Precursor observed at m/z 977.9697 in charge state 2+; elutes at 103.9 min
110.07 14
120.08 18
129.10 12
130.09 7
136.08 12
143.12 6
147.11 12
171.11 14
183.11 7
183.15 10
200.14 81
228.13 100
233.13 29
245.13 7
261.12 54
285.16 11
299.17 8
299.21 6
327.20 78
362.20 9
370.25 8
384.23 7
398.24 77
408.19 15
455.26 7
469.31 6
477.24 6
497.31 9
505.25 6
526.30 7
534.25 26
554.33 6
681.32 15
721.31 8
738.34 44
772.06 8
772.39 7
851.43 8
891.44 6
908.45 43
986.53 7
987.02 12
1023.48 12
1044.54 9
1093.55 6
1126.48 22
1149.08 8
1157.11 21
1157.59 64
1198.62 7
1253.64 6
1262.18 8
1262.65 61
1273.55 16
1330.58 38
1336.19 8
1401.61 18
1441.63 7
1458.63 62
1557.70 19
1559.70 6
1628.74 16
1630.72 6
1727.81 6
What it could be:
1) NIVAVGAGFCDGLGFGDNTK, 99%
Molecular formula: C85H131N23O28S
Theoretical neutral mass: 1953.9255 Da
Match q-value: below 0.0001
Species: Mus musculus
Neutral mass: 1953.925 Da
Ion assignments:
y1: 147.11
y3: 362.20
y5: 534.25
y6: 681.32
y7: 738.34
y8: 851.43
y9: 908.45
y10: 1023.48
y11: 1126.48
y12: 1273.55
y13: 1330.58
y14: 1401.61
y15: 1458.63
y16: 1557.70
y17: 1628.74
y18: 1727.81
b2: 228.13
b3: 327.20
b4: 398.24
b5: 497.31
b6: 554.33
y1-H2O: 129.10
y1-NH3: 130.09
y7-NH3: 721.31
a2: 200.14
a3: 299.21
a4: 370.25
a5: 469.31
internal VA-CO: 143.12
internal VA: 171.11
internal VGAG: 285.16
internal AVGA: 299.17
Imm-F: 120.08

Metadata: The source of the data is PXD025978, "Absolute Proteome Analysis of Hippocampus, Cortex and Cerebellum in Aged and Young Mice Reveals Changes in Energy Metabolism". This one is from Mus musculus. Experimental condition: strain: C57BL/10J; extract: SDS lysate, MED FASP LysC and trypsin digest. The digesting enzyme was trypsin. MS/MS on Q Exactive HF, fragmentation by HCD.